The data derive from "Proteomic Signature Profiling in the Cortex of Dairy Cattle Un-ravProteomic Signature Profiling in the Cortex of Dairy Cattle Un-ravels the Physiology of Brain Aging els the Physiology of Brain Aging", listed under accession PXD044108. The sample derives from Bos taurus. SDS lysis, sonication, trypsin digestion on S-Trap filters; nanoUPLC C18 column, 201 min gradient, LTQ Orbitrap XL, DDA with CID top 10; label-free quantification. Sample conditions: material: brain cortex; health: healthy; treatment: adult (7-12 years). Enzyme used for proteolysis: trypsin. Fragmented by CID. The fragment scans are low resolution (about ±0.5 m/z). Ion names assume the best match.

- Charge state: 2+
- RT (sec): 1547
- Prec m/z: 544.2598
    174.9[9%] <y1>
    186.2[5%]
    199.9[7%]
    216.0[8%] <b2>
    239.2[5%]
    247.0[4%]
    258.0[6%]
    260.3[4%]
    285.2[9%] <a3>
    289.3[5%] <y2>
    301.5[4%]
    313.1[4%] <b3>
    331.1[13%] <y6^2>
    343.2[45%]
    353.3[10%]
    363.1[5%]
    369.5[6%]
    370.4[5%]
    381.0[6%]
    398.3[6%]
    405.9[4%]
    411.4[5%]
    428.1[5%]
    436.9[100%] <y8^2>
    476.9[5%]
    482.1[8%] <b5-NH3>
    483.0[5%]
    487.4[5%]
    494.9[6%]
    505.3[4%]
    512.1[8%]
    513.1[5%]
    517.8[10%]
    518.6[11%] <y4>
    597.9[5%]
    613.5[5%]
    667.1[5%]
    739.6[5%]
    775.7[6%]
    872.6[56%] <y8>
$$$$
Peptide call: TNPDAATQNR - good, 95%
Mods: none | Formula: C42H70N16O18 | Mass error: -0.3 ppm | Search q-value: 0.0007 | Source protein: Gamma-aminobutyric acid type B receptor subunit 2 (GABBR2, A0AAA9SNN9) | Residues: 749-758 | Organism: Bos taurus | Neutral mass: 1086.505 Da